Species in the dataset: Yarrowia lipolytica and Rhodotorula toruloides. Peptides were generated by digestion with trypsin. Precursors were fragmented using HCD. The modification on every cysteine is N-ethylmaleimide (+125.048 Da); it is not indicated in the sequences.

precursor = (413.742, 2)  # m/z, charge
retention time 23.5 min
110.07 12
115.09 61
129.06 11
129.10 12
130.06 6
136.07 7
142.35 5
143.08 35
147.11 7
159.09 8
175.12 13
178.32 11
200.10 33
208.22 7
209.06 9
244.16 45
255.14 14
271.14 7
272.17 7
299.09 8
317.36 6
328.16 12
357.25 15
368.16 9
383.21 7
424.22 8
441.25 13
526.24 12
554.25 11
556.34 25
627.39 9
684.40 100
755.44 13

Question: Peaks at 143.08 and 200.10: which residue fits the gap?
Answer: Observed 57.02, residue mass 57.02, matched to glycine (G).

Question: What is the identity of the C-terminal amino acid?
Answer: Lysine (K)

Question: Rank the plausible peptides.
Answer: AAGAAQLPK
Match confidence: confident

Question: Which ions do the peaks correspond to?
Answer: 684.40 y7; 115.09 a2; 244.16 y2; 143.08 b2; 200.10 b3; 556.34 y5; 357.25 y3; 755.44 y8; 129.10 y1-H2O; 328.16 internal-GAAQ; 129.06 internal-AG; 627.39 y6; 147.11 y1; 271.14 b4

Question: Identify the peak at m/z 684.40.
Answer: Ion y7 is the peak at m/z 684.40: the last 7 residues (GAAQLPK), charge 1+.

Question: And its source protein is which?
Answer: RNA helicase (RHTO0S_01e00298g, A0A061AD61, Rhodotorula toruloides), residues 1103 to 1111; it is shared, with other genes numbering 1.

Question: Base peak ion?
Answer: m/z 684.40 is assigned as y7, that is, the last 7 residues (GAAQLPK), charge 1+.